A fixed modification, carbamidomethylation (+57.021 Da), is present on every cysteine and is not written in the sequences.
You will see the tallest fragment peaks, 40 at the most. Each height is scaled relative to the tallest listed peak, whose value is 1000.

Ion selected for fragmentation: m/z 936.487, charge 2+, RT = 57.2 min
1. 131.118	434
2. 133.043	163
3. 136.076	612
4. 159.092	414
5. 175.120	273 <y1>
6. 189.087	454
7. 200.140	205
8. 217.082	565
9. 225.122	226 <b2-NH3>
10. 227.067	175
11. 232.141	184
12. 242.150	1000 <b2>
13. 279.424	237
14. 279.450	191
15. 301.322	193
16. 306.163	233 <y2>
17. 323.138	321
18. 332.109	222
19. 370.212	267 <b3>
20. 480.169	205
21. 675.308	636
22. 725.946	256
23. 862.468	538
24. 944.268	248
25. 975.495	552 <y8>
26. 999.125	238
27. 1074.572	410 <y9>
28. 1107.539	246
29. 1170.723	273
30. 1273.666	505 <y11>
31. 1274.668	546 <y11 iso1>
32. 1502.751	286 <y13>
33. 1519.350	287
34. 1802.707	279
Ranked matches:
* LQQTQAQVDEVVNIMR (probable, 90%)
PTMs: none
Theoretical neutral mass: 1870.9571 Da
Matched intensity: 36%
Backbone bonds with an ion: 7 of 15
Source protein: V-SNARE coiled-coil homology domain-containing protein (RRG08_034180, A0AAE1ED00)
Position in protein: 29-44
Protein's organism: Elysia crispata

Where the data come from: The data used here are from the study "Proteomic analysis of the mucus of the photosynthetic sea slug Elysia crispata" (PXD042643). Organism: Elysia crispata. The study characterises the protein composition of mucus secreted by the photosynthetic sea slug Elysia crispata. Mucus was collected from laboratory-reared adults as three pooled samples (seven animals each) to assess sampling reproducibility and annotate mucus protein functions. Conditions of this sample: material: mucus; time: adult. Protein digestion was performed with trypsin. Mass spectrometer: Q Exactive. Fragmentation method: HCD.